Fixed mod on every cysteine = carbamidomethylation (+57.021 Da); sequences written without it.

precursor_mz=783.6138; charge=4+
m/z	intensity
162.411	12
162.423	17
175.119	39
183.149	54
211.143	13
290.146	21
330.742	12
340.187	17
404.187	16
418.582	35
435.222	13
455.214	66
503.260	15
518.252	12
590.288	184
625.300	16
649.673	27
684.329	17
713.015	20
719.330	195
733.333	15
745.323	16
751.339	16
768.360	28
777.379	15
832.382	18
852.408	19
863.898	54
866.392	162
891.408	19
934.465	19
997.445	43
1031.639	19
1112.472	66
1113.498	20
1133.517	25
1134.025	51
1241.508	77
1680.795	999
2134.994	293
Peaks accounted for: 175.12 [y1 +R], 290.15 [y2 +D], 404.19 [y3 +N], 503.26 [y4 +V], 590.29 [y5 +S], 719.33 [y6 +E], 866.39 [y7 +F], 997.45 [y8 +M], 1112.47 [y9 +D], 1241.51 [y10 +E], 684.33 [b11++], 518.25 [b13+++ +QG], 1680.80 [b14 +Q], 2134.99 [b18], 1133.52 [b19++ +M], 768.36 [b13-NH3++], 832.38 [b14-NH3++], 183.15 [PI-CO internal], 211.14 [PI internal], 340.19 [PIE internal], 455.21 [PIED internal], 1134.03 [b19++ M+1]
Call: KEEFQKEHPDVQGQPIEDMFESVNDR
Est. probability: 99%
PTMs: none
Error: -1.3 ppm
Intensity explained: 87%
Cleavages seen: 13 of 25
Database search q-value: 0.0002
Residues the ladder does not order: K1-V11, Q12-G13, P15-I16

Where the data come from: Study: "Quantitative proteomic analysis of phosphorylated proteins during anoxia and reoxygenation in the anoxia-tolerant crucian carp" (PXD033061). Organism of origin: Carassius carassius. The sample: material: brain; extract: phosphopeptides (TiO2 enrichment). The sample was digested using trypsin. Instrument of acquisition: Q Exactive.